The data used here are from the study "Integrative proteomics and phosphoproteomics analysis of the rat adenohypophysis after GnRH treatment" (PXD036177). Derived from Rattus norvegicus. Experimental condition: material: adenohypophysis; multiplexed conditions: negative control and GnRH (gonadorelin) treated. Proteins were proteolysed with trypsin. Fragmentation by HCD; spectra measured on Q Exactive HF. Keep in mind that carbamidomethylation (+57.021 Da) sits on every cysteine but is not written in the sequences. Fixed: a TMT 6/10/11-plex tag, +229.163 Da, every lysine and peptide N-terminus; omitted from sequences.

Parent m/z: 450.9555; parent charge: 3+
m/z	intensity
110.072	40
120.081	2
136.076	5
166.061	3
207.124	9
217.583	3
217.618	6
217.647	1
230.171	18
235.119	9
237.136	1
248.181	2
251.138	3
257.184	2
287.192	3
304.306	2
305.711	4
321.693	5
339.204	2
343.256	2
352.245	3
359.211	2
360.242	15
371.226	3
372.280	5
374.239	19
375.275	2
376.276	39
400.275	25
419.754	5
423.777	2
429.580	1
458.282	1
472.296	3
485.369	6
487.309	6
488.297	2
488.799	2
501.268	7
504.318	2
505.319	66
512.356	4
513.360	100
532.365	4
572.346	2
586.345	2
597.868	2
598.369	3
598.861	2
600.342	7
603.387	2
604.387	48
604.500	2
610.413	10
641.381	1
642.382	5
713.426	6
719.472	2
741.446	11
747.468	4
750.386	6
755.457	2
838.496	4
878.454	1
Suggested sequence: GLLPHVEK
P(correct): 0.99
Calculated mass: 1349.8437 Da | Source protein: Trafficking protein particle complex subunit 8 (Trappc8, F1M9W9) | Position in protein: 359-366
Marked peaks: [(376.276, "y1"), (505.319, "y2"), (604.387, "y3"), (741.446, "y4"), (371.226, "y4^2"), (838.496, "y5"), (419.754, "y5^2"), (287.192, "b1"), (400.275, "b2"), (513.360, "b3"), (610.413, "b4"), (747.468, "b5"), (374.239, "b5^2"), (423.777, "b6^2"), (488.297, "b7^2"), (487.309, "y2-18"), (372.280, "a2"), (485.369, "a3"), (719.472, "a5"), (207.124, "internal PH-28"), (235.119, "internal PH"), (237.136, "internal HV"), (110.072, "immonium H"), (230.171, "tag ion"), (488.799, "b7^2 isotope")]